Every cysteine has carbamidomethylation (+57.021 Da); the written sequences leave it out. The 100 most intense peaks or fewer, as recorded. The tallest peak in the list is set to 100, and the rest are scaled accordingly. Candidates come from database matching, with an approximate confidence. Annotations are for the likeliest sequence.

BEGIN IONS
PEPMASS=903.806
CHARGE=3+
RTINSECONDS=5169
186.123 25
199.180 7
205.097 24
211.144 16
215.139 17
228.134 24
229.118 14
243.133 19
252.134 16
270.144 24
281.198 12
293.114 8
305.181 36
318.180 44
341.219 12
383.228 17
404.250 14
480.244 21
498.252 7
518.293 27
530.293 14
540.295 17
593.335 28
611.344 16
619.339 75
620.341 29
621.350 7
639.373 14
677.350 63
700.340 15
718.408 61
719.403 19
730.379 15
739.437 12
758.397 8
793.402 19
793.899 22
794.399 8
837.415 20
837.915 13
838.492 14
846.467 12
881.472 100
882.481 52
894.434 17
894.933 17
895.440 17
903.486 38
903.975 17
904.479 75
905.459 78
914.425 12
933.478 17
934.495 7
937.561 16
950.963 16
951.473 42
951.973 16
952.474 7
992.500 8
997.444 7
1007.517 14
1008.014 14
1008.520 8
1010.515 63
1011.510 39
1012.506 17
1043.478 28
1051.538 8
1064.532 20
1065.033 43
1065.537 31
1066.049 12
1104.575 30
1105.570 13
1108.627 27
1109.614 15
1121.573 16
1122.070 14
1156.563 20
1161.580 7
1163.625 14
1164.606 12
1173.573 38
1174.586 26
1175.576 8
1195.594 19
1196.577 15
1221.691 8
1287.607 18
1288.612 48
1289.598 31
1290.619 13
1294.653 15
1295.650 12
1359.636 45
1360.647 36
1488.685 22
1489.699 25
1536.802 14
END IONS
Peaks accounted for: [(305.181, "y3"), (404.250, "y4"), (518.293, "y5"), (619.339, "y6"), (718.408, "y7"), (881.472, "y8"), (1010.515, "y9"), (1173.573, "y10"), (1288.612, "y11"), (1359.636, "y12"), (1488.685, "y13"), (186.123, "b2"), (739.437, "b7"), (838.492, "b8"), (937.561, "b9"), (1108.627, "b11"), (1536.802, "b15"), (992.500, "y9-H2O"), (1156.563, "y10-NH3"), (281.198, "b3-H2O"), (639.373, "internal PLTEVV"), (620.341, "y6 iso1"), (621.350, "y6 iso2"), (882.481, "y8 iso1"), (1011.510, "y9 iso1"), (1012.506, "y9 iso2"), (1174.586, "y10 iso1"), (1360.647, "y12 iso1"), (1489.699, "y13 iso1")]
Putative IDs:
1. GKLPLTEVVGNLEADYEYVTNVGTK 99%
Mods: none
Explained intensity: 40%
From protein: Prolyl endopeptidase (A0A7M7LLY6)
Precursor neutral mass: 2708.396 Da

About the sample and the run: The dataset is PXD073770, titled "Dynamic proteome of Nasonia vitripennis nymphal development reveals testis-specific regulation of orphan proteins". organism=Nasonia vitripennis. Proteolysis: trypsin. Mass spectrometer used: Q Exactive HF.